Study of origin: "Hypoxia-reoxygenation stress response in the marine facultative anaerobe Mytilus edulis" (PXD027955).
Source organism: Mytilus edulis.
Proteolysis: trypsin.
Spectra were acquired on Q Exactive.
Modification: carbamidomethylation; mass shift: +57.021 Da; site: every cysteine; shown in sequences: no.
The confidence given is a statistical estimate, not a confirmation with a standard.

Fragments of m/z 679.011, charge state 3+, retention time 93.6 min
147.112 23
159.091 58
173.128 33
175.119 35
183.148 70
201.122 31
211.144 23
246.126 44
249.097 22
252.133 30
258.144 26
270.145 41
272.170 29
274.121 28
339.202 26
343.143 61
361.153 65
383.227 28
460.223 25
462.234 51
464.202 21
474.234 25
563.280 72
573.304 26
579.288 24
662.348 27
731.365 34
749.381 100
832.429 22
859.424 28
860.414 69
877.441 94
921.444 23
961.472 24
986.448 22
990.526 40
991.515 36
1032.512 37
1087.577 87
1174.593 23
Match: LSCIVSSNSPIQSVTWEK
P(correct): 0.99
Formula: C88H143N23O30S | Intensity explained: 78% | Bonds covered: 14 of 17 | Taxon: Mytilus edulis | Neutral mass: 2034.011 Da | Order not fixed by the main ion series: S6-N8, W16-E17
What each peak is: {"749.381": "y6", "877.441": "y7", "1087.577": "y9", "563.280": "y4", "183.148": "int. PI-CO", "860.414": "y7-NH3", "361.153": "b3", "343.143": "b3-H2O", "159.091": "imm W", "462.234": "y3", "246.126": "int. CI-CO", "990.526": "y8", "731.365": "y6-H2O", "173.128": "a2", "201.122": "b2", "859.424": "y7-H2O", "274.121": "int. CI", "662.348": "y5", "339.202": "int. PIQ", "573.304": "b5", "258.144": "y2-H2O", "474.234": "b4", "460.223": "int. SCIV", "961.472": "y17++", "579.288": "y10-NH3++", "147.112": "y1", "211.144": "int. PI", "1174.593": "y10"}